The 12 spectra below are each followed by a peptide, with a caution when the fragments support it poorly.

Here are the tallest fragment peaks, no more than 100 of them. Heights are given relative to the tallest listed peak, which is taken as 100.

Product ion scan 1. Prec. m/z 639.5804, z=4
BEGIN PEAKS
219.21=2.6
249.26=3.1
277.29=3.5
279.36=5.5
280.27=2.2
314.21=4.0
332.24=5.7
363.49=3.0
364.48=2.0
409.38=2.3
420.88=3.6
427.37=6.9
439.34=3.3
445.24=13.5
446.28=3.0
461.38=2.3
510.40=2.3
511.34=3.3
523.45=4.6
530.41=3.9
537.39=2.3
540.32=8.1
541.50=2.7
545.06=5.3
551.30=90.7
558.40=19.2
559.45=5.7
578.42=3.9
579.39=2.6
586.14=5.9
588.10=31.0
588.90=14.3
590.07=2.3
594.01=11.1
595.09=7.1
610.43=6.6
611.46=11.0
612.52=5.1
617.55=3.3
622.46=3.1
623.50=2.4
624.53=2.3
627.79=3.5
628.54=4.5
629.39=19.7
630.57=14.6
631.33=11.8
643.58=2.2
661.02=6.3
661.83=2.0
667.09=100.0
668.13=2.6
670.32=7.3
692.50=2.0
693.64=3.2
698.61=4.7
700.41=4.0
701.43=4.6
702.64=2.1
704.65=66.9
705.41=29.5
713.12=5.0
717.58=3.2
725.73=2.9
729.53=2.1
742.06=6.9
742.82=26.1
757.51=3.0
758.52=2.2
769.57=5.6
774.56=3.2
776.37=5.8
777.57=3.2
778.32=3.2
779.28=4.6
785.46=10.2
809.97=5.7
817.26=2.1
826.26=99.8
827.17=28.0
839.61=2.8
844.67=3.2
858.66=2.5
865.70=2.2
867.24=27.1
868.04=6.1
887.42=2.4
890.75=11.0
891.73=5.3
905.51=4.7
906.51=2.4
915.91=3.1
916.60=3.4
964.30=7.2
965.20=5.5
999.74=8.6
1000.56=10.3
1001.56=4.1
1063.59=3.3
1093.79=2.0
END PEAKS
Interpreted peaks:
y5	611.46
y15^2+	826.26
y15^3+	551.30
y16^2+ +E	890.75
y16^3+	594.01
y18^2+ +AF	999.74
y19^3+ +L	704.65
y21^3+ +EL	785.46
b3 +N(deam)SE	332.24
b4 +L	445.24
b5 +L	558.40
b6 +A	629.39
b7 +F	776.37
b8 +E	905.51
b5-H2O	540.32
b4 13C	446.28
b5-H2O 13C	541.50
b5 13C	559.45
y5 13C	612.52
b8 13C	906.51
Possible peptides:
1. N(deam)SELLAFEPESIRLDDGGLHTLK [98%]
Elemental formula: C112H179N29O39 | Theoretical neutral mass: 2554.2915 Da | Intensity explained: 42% | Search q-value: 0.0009

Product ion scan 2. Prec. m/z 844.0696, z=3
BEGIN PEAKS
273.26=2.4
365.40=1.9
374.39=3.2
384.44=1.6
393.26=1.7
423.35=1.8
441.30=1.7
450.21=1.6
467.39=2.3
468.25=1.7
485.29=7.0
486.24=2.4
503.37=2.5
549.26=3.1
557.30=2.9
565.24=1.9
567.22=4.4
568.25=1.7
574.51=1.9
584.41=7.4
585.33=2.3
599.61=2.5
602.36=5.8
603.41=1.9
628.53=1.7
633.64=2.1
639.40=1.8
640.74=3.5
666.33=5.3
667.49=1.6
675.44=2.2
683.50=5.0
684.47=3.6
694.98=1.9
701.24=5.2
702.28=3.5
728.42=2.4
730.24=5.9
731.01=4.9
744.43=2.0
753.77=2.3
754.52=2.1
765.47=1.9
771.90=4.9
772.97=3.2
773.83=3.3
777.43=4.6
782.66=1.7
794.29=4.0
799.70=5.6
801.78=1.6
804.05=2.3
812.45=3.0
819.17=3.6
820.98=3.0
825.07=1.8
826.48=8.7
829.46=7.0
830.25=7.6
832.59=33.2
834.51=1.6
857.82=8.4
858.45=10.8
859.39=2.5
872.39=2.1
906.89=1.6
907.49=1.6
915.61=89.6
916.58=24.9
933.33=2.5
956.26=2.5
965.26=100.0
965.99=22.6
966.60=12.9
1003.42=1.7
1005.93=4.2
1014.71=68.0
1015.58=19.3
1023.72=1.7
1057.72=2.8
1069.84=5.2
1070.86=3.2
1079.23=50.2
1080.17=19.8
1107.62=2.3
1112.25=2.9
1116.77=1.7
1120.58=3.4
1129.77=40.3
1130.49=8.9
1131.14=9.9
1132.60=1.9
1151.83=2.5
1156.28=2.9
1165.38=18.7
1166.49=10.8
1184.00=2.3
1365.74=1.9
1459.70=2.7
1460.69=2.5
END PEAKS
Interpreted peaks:
y12^2+	640.74
y15^2+ +ITY	829.46
y16^2+ +G	857.82
y17^2+ +N(deam)	915.61
y18^2+ +V	965.26
y19^2+ +V	1014.71
y20^2+ +E	1079.23
y21^2+ +T	1129.77
b3 +SNA	273.26
b5 +TE	503.37
b6 +V	602.36
b7 +V	701.24
y9-NH3	872.39
b5-H2O	485.29
y22^2+ or y11	1165.38
b6 13C	603.41
Possible peptides:
1. SNATEVVN(deam)GITYDIYSHASTSTAK [55%]

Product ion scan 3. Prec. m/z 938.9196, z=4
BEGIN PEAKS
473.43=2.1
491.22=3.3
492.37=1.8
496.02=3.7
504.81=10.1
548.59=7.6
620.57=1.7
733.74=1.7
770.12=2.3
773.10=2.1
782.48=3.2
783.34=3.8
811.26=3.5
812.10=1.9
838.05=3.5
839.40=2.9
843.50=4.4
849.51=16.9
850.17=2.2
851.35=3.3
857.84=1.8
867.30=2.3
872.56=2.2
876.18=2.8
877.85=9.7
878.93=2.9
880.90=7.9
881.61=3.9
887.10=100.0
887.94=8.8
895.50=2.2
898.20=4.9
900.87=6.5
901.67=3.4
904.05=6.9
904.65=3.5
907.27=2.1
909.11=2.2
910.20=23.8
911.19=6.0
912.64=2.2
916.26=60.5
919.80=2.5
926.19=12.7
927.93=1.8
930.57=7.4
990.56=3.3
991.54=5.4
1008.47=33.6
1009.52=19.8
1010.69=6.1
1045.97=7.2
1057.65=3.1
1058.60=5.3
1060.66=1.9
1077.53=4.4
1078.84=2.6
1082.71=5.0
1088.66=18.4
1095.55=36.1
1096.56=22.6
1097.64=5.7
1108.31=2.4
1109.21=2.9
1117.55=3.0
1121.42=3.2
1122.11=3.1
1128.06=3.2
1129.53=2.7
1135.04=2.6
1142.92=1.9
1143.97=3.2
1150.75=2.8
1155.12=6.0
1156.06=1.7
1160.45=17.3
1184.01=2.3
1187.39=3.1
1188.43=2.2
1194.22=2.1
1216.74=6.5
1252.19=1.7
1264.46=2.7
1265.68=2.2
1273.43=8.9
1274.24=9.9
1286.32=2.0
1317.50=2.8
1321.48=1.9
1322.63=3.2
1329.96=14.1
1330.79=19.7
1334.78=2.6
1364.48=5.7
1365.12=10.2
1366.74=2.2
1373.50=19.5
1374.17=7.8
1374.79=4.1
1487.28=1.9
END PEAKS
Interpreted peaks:
y4	491.22
y6 +YQ	782.48
y8 +PE	1008.47
y8^2+	504.81
y9 +S	1095.55
y11 +NI	1322.63
b24^2+	1273.43
b25^2+ +I	1329.96
b25^3+	887.10
b26^2+ +S	1373.50
y9-H2O	1077.53
y8 13C	1009.52
y9 13C	1096.56
Possible peptides:
1. TGNTN(deam)GDSDHTAISHFSQEITTDNISPEYQSQTR [55%]
2. TGN(deam)TNGDSDHTAISHFSQEITTDNISPEYQSQTR [10%]

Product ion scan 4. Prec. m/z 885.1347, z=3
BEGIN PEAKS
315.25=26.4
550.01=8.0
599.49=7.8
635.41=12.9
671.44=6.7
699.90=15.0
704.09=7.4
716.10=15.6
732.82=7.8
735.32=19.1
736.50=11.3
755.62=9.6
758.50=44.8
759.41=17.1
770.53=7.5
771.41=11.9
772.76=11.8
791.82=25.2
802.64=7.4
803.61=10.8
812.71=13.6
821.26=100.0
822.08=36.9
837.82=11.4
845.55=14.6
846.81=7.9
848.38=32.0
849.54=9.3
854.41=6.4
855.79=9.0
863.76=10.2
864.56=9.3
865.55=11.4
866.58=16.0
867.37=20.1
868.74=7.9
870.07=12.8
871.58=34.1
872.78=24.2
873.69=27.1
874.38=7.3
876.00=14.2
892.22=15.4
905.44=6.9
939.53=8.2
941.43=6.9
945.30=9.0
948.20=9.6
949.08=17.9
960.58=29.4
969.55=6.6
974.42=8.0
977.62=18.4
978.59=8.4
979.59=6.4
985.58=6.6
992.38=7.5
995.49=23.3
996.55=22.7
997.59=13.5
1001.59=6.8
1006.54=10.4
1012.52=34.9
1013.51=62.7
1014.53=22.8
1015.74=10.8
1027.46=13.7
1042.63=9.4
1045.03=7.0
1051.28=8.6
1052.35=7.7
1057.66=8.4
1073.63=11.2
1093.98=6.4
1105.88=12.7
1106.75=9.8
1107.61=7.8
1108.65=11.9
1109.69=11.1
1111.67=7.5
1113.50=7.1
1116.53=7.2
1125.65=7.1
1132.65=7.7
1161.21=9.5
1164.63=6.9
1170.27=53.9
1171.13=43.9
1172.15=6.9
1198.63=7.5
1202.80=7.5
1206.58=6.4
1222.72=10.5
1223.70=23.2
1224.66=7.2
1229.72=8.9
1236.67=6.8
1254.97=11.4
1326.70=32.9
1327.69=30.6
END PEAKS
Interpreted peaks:
y3 +PAK	315.25
y6 +DLQ	671.44
y7 +S	758.50
y8 +I	871.58
y9 +W	1057.66
y13^2+	716.10
y14^2+ +I	772.76
y15^2+ +P	821.26
b9	1013.51
b11 +PI	1223.70
b16^2+	892.22
b21^2+	1170.27
y8-NH3	854.41
b9-H2O	995.49
b11-NH3	1206.58
a9	985.58
y7 13C	759.41
y8 13C	872.78
b9 13C	1014.53
b11 13C	1224.66
Possible peptides:
1. TLSLN(deam)NQQIPITTGNWISDLQPAK [30%]
2. TLSLNN(deam)QQIPITTGNWISDLQPAK [20%]
3. TLSLNNQQIPITTGN(deam)WISDLQPAK [15%]
4. TLSLNNQ(deam)QIPITTGNWISDLQPAK [15%]

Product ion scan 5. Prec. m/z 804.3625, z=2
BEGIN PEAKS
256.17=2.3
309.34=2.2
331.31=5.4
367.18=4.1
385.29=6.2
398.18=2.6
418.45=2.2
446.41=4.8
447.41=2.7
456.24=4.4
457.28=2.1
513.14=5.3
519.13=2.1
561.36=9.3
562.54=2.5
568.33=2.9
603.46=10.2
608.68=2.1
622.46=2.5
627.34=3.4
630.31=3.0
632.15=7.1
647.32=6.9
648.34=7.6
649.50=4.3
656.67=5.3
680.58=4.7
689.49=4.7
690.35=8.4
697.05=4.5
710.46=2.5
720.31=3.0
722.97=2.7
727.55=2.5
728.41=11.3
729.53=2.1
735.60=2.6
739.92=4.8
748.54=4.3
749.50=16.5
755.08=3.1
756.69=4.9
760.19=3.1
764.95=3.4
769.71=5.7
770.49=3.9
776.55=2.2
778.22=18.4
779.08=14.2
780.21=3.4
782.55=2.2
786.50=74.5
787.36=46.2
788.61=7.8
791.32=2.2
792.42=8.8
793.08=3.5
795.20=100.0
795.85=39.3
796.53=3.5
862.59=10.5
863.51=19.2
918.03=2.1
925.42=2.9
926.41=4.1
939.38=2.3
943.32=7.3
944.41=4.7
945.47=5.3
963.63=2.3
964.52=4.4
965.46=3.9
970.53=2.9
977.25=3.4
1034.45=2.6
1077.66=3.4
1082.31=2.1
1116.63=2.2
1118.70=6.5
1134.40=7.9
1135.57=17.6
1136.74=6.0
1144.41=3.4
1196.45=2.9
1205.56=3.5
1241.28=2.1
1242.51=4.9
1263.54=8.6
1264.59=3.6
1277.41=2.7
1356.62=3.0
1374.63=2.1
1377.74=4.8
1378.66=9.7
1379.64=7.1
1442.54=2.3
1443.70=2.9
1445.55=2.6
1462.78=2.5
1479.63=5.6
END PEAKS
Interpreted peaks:
y3 +IAK	331.31
y4 +D	446.41
y5 +N(deam)	561.36
y6 +S	648.34
y7 +T	749.50
y8 +N	863.51
y9 +T	964.52
y11 +GN	1135.57
y13 +GA	1263.54
y14 +D	1378.66
y15 +T	1479.63
y6-H2O	630.31
b5-NH3	456.24
b6-NH3	513.14
b7-NH3	627.34
b8-NH3	728.41
b12-H2O	1144.41
b15-H2O	1443.70
precursor-H2O^2+	795.20
y5 13C	562.54
y6 13C	649.50
b8-NH3 13C	729.53
y11 13C	1136.74
y13 13C	1264.59
y14 13C	1379.64
Possible peptides:
1. QTDGAGNTNTSN(deam)DIAK [85%]
2. QTDGAGNTN(deam)TSNDIAK [5%]
Elemental formula: C62H102N20O30 | Theoretical neutral mass: 1606.7071 Da | Intensity explained: 36% | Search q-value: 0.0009

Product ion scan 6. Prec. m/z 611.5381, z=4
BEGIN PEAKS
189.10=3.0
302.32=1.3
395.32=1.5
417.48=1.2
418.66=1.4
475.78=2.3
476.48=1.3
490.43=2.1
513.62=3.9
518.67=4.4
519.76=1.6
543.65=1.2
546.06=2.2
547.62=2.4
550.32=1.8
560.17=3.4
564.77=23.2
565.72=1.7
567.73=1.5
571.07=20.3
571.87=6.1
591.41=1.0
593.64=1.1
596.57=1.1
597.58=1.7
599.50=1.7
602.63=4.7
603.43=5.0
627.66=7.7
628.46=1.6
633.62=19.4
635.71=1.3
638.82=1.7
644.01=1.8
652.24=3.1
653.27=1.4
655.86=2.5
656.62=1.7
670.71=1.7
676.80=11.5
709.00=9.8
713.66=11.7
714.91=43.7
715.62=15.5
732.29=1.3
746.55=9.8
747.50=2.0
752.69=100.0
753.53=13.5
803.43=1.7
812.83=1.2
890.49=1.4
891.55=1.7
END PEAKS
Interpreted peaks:
y4	490.43
y9^2+	513.62
y10^2+ +D	571.07
y12^2+ +GI	655.86
y13^2+ +N(deam)	713.66
y18^3+	633.62
y19^3+ +E	676.80
y20^3+ +D	714.91
y21^3+ +L	752.69
b2 +GM	189.10
b6	603.43
y20-H2O^3+	709.00
y21-H2O^3+	746.55
Possible peptides:
1. GMLDEGEASKN(deam)GIDGNNIHPAFR [80%]
2. GMLDEGEASKNGIDGNN(deam)IHPAFR [5%]
3. GMLDEGEASKNGIDGN(deam)NIHPAFR [5%]

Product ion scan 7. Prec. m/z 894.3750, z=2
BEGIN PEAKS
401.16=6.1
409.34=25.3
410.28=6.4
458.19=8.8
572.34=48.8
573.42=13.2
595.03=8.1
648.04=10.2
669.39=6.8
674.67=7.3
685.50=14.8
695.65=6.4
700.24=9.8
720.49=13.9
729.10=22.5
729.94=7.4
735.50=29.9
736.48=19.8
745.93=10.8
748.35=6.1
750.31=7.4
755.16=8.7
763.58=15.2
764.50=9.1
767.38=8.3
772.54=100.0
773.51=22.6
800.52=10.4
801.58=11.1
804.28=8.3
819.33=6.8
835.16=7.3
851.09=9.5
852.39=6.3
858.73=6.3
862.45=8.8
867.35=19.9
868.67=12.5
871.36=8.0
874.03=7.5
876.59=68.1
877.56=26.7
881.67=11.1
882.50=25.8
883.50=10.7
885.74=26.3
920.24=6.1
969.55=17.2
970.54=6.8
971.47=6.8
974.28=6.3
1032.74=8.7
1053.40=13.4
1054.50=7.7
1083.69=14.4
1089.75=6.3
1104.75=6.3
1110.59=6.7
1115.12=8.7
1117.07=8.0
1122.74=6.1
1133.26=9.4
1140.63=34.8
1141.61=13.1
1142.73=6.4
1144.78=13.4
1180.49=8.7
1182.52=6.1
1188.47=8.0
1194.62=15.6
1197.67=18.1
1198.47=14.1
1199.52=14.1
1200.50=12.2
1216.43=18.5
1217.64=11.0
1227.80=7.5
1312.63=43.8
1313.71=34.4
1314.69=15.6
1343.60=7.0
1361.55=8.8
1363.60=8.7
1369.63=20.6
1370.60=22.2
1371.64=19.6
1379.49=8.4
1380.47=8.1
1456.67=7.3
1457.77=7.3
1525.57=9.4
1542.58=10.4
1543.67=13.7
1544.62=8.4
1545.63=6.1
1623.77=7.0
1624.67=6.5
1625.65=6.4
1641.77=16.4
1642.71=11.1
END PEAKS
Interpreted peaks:
y3 +YVK	409.34
y4 +Y	572.34
y5 +Y	735.50
y6 +F	882.50
y7 +S	969.55
y8 +N	1083.69
y9 +G	1140.63
y10 +G	1197.67
y11 +N(deam)	1312.63
y12 +G	1369.63
y12^2+	685.50
y13 +S	1456.67
y13^2+	729.10
y14 +S	1543.67
y14^2+	772.54
b9	819.33
b11 +SF	1053.40
b12 +Y	1216.43
b13 +Y	1379.49
b14 +Y	1542.58
b15 +V	1641.77
y9-H2O	1122.74
b4-H2O	401.16
b5-H2O	458.19
b12-NH3	1199.52
b13-H2O	1361.55
b14-NH3	1525.57
b15-H2O	1623.77
a12	1188.47
precursor-H2O^2+	885.74
y3 13C	410.28
y4 13C	573.42
y6 13C	883.50
y7 13C	970.54
b11 13C	1054.50
y9 13C	1141.61
b12-NH3 13C	1200.50
y11 13C	1313.71
y12 13C	1370.60
b13 13C	1380.47
y13 13C	1457.77
y14 13C	1544.62
b15 13C	1642.71
Possible peptides:
1. DESSGN(deam)GGNSFYYYVK [98%]
Elemental formula: C79H106N18O30 | Theoretical neutral mass: 1786.7322 Da | Intensity explained: 55% | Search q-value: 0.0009

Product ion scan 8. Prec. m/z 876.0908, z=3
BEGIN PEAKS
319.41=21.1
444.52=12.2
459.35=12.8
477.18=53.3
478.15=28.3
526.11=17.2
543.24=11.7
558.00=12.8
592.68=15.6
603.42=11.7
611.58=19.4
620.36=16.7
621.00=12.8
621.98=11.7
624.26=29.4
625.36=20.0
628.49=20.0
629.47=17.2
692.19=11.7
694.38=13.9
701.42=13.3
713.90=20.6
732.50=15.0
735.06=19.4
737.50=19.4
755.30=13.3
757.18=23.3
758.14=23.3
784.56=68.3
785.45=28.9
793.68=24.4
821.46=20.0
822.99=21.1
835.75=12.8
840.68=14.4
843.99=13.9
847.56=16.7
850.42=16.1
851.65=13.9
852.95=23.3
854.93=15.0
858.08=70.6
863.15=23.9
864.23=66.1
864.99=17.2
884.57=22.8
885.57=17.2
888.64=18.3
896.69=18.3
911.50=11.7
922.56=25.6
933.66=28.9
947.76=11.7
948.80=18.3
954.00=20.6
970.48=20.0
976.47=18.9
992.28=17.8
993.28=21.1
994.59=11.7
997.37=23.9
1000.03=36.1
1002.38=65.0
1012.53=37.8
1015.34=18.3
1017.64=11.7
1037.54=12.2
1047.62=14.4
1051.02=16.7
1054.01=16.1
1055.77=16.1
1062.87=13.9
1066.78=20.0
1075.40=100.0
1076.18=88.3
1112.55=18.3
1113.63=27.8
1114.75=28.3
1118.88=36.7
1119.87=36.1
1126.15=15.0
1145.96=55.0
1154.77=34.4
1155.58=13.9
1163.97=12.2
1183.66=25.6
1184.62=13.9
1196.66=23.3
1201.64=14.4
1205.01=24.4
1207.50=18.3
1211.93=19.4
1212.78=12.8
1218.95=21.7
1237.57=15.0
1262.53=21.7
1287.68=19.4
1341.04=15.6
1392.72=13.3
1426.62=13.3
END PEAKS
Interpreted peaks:
y5	477.18
y6 +F	624.26
y7 +L	737.50
y8 +M(ox)	884.57
y9 +I	997.37
y10 +D	1112.55
y13 +GEQ	1426.62
y13^2+	713.90
y16^2+ +ITS	864.23
y19^2+ +GVD	1000.03
b8	784.56
b10 +DI	1012.53
b11 +T	1113.63
b15^2+	758.14
b19^2+	1002.38
b20^2+ +F	1075.40
b21^2+ +S	1118.88
b22^2+ +A	1154.77
b8 13C	785.45
Possible peptides:
1. DGDKLVGVDITSGEQDIM(ox)LFSAN(deam)GK [95%]
Elemental formula: C111H180N28O43S | Theoretical neutral mass: 2625.2480 Da | Intensity explained: 31% | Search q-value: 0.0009

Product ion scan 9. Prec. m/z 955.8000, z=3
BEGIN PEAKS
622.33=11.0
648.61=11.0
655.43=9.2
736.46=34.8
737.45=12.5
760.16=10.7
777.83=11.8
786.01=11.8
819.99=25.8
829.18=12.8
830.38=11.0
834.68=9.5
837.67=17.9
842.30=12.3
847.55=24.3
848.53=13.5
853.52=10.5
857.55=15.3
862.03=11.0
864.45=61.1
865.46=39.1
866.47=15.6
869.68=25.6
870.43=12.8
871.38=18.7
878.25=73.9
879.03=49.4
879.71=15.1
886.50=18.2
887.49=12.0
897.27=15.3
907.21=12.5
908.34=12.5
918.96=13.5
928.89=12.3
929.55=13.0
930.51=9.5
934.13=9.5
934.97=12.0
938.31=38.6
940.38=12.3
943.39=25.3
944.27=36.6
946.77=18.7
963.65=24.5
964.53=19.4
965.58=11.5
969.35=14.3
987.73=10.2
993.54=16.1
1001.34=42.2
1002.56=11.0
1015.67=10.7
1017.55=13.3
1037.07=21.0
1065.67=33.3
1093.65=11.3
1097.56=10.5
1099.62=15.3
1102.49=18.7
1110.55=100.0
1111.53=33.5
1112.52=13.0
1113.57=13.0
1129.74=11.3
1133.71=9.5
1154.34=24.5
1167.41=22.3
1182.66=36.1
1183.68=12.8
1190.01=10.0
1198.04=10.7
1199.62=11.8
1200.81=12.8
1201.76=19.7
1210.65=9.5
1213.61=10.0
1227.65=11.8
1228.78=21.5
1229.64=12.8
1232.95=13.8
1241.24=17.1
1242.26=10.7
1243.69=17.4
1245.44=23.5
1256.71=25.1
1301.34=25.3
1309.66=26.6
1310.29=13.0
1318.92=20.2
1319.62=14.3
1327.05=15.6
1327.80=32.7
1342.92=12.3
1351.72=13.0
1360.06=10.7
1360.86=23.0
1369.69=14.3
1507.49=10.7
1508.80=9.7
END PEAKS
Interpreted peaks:
y6	622.33
y7 +N	736.46
y8 +Q	864.45
y9 +V	963.65
y10 +F	1110.55
y23^2+	1241.24
b9	871.38
b11 +DI	1099.62
b12 +E	1228.78
b15^2+ +LND	786.01
b17^2+ +NA	878.25
b19^2+ +FV	1001.34
b20^2+ +Q	1065.67
b23^2+ +NSA	1201.76
b24^2+ +S	1245.44
b25^2+ +E	1309.66
b9-H2O	853.52
b12-H2O	1210.65
y7 13C	737.45
y8 13C	865.46
y10 13C	1111.53
b12 13C	1229.64
Possible peptides:
1. VIGN(deam)SGDKVDIELNDNAFVQNSASETK [70%]
2. VIGNSGDKVDIELN(deam)DNAFVQNSASETK [10%]

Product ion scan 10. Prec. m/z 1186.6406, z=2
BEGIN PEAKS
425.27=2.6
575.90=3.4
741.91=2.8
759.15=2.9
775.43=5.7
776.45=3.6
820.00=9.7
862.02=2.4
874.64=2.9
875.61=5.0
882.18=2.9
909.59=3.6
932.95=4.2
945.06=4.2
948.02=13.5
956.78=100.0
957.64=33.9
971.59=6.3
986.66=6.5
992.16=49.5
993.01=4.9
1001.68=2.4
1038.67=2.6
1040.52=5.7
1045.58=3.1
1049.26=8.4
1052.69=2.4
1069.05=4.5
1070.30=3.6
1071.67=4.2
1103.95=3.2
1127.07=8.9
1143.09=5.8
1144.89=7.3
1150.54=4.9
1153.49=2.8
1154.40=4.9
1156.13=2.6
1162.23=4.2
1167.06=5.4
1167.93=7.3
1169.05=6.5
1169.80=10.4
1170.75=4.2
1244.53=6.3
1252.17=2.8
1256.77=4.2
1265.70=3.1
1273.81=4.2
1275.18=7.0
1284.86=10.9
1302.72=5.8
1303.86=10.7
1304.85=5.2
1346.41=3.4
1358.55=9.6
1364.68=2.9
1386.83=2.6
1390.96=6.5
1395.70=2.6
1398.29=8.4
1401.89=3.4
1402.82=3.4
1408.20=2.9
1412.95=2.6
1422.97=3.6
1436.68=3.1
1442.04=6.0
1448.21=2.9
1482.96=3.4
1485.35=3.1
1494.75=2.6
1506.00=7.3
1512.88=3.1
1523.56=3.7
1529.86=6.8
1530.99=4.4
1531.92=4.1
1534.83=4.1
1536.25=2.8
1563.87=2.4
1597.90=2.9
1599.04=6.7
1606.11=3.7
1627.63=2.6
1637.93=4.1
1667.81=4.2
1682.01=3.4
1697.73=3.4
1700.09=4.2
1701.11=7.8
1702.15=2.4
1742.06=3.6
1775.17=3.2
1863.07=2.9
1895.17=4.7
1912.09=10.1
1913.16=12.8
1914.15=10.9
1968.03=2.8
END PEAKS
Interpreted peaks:
y8	775.43
y9 +V	874.64
y13	1302.72
y14 +V	1401.89
y15 +Q	1529.86
y19	1912.09
y19^2+	956.78
y20^2+ +A	992.16
b9	971.59
b12 +VGE	1256.77
b15 +EIV	1597.90
b17 +SG	1742.06
y13-H2O	1284.86
y15-NH3	1512.88
y17-H2O	1682.01
b10-H2O	1052.69
b16-NH3	1667.81
y8 13C	776.45
y14 13C	1402.82
y15 13C	1530.99
y19 13C	1913.16
Possible peptides:
1. YIIAPN(deam)GLQVGEEIVSGNSVAIK [85%]
Elemental formula: C106H174N26O35 | Theoretical neutral mass: 2371.2635 Da | Intensity explained: 38%

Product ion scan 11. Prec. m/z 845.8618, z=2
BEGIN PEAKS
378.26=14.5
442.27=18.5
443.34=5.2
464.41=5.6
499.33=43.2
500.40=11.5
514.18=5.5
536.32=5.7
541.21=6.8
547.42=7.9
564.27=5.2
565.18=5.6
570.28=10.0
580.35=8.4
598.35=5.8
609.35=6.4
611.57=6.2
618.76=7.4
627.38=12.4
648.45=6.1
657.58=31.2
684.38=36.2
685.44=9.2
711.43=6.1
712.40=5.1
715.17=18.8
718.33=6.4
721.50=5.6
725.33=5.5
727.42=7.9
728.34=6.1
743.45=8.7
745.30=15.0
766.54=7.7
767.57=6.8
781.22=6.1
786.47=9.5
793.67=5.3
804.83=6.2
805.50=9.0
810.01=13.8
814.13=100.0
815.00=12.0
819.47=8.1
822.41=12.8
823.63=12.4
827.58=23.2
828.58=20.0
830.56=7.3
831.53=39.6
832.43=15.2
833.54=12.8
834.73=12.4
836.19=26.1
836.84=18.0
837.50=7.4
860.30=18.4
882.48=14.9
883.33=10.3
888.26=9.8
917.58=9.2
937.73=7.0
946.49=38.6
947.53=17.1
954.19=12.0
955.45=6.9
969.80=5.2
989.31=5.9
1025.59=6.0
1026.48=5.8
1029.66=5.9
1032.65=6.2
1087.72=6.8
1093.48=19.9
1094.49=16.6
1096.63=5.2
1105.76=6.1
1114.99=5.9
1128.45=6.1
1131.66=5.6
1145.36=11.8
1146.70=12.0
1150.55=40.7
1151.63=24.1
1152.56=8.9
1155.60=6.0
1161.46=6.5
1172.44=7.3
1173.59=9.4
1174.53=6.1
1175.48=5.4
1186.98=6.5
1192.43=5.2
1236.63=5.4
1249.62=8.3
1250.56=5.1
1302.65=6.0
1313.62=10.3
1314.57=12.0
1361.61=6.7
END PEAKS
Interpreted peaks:
y4	442.27
y5 +G	499.33
y7 +GA	627.38
y8 +G	684.38
y9 +M(ox)	831.53
y10 +D	946.49
y11 +F	1093.48
y12 +G	1150.55
y13 +Y	1313.62
y13^2+	657.58
b3 +FN(deam)D	378.26
b4 +Y	541.21
b5 +G	598.35
b6 +F	745.30
b7 +D	860.30
b11	1192.43
y7-H2O	609.35
b6-H2O	727.42
b8-H2O	989.31
y6 or a5	570.28
precursor-H2O^2+	836.84
y4 13C	443.34
y5 13C	500.40
y8 13C	685.44
y9 13C	832.43
y10 13C	947.53
y11 13C	1094.49
y12 13C	1151.63
Possible peptides:
1. FN(deam)DYGFDM(ox)GGAGPAVR [90%]
Elemental formula: C74H103N19O25S | Theoretical neutral mass: 1689.7093 Da | Intensity explained: 42% | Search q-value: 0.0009

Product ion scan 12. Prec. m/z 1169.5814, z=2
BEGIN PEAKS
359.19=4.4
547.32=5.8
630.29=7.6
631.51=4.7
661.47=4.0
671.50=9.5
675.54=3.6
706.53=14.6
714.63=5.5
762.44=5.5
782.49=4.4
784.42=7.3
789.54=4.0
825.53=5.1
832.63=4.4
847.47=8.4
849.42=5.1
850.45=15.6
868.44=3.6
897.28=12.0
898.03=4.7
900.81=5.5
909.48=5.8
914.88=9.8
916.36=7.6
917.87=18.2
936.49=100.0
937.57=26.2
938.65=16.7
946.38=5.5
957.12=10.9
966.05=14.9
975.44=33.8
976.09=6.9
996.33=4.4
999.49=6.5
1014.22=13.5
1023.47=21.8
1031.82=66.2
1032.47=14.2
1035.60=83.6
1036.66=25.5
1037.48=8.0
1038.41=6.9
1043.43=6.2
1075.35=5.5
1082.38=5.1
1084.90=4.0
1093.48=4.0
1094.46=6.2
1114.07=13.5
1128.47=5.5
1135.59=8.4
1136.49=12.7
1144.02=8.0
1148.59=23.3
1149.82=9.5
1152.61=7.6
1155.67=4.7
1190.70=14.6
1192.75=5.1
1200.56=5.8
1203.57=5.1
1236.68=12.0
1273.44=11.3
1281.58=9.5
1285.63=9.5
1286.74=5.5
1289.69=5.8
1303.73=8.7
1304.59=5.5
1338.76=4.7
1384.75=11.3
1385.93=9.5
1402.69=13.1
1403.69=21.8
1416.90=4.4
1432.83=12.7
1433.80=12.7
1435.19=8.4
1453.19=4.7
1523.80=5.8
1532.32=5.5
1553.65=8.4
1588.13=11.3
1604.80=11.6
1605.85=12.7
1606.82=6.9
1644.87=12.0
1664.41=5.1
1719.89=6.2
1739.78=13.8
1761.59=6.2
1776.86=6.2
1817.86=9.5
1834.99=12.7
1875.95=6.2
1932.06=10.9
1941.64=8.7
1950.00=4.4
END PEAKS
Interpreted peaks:
y3 +IAR	359.19
y5 +TS	547.32
y6 +N	661.47
y7 +T	762.44
y8 +S	849.42
y9 +S	936.49
y10 +V	1035.60
y11 +I	1148.59
y14 +GNL	1432.83
y16 +GD	1604.80
y17 +D	1719.89
y18 +G	1776.86
y20^2+ +N(deam)G	975.44
y21^2+ +I	1031.82
b12	1190.70
b13 +I	1303.73
b14 +V	1402.69
y20-H2O^2+	966.05
b10-NH3	946.38
b13-H2O	1285.63
b14-H2O	1384.75
b19-NH3	1875.95
y9 13C	937.57
y10 13C	1036.66
b13 13C	1304.59
b14-H2O 13C	1385.93
y14 13C	1433.80
y16 13C	1605.85
Possible peptides:
1. IYIN(deam)GGDGDGNLIVSSTNTSIAR [55%]
2. IYINGGDGDGN(deam)LIVSSTNTSIAR [35%]

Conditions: Species listed for the study: Bathymodiolus thermophilus and Bathymodiolus azoricus. Sample details: material: gill tissue. Protein digestion was performed with trypsin. MS2 resolution: low (0.5 m/z tolerance).